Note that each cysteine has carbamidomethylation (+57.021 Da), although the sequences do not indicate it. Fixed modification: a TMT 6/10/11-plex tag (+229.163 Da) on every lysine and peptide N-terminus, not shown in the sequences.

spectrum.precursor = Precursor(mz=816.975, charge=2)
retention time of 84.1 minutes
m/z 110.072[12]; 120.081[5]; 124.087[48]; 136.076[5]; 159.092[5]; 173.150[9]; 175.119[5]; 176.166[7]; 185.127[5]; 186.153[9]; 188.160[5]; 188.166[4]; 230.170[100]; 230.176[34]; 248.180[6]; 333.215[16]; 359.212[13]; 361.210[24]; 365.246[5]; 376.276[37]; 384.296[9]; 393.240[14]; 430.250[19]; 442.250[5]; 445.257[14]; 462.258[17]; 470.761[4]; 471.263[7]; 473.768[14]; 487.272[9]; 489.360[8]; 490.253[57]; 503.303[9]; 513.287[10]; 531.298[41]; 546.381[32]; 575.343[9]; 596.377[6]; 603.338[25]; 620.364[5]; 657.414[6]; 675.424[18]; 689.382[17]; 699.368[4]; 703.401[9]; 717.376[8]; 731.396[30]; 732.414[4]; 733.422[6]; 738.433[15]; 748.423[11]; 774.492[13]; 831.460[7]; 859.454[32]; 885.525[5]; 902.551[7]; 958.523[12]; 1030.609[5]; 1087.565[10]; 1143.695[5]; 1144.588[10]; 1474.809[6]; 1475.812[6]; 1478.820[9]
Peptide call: MELQQVEGLK
Conf.: very strong
Molecular formula: C66[13C]8H127N15[15N]2O21S | Backbone bonds with an ion: 9 of 9 | Protein: RUN and FYVE domain-containing protein 1 (RUFY1, Q96T51) | Protein's organism: Homo sapiens | Residues the ladder does not order: none
Explained peaks: 376.276 = y1 | 489.360 = y2 | 546.381 = y3 | 675.424 = y4 | 774.492 = y5 | 902.551 = y6 | 1030.609 = y7 | 1143.695 = y8 | 361.210 = b1 | 490.253 = b2 | 603.338 = b3 | 731.396 = b4 | 859.454 = b5 | 958.523 = b6 | 1087.565 = b7 | 1144.588 = b8 | 657.414 = y4-H2O | 885.525 = y6-NH3 | 333.215 = a1 | 462.258 = a2 | 575.343 = a3 | 703.401 = a4 | 831.460 = a5 | 230.170 = whole tag

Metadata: This one is from Homo sapiens. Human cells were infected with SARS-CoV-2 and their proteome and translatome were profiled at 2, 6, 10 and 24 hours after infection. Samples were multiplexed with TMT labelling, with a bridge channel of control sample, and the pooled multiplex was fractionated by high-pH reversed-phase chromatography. Protease for the digest: trypsin. MS2 spectra: HCD, acquired on Q Exactive HF.